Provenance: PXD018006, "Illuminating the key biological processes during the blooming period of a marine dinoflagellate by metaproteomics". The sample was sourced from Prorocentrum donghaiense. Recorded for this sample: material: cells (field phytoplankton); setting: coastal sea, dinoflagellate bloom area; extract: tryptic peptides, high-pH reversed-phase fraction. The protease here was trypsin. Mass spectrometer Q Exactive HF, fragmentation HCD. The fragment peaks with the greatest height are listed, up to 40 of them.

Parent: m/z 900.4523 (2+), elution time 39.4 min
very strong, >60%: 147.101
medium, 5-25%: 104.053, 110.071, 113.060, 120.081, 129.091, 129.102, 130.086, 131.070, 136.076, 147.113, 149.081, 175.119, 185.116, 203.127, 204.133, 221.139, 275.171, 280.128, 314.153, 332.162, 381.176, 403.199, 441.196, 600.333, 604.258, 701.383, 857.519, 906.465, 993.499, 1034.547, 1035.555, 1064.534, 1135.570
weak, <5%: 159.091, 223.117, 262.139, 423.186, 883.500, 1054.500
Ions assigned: 147.113 y1 +K, 204.133 y2 +G, 275.171 y3 +A, 600.333 y6 +PEV, 701.383 y7 +T, 1034.547 y10 +GYI, 129.102 y1-H2O, 130.086 y1-NH3, 332.162 internal-M(ox)LA, 104.053 Imm-M, 136.076 Imm-Y, 1035.555 y10 isotope
Rank 1: VSM(ox)LATM(ox)GYITPEVAGK
Assignment confidence: 90%
Modifications: oxidation on M3 and oxidation on M7
Elemental formula: C78H130N18O26S2
Calculated monoisotopic mass: 1798.8845 Da
Intensity explained: 27%
Bonds covered: 6 of 16
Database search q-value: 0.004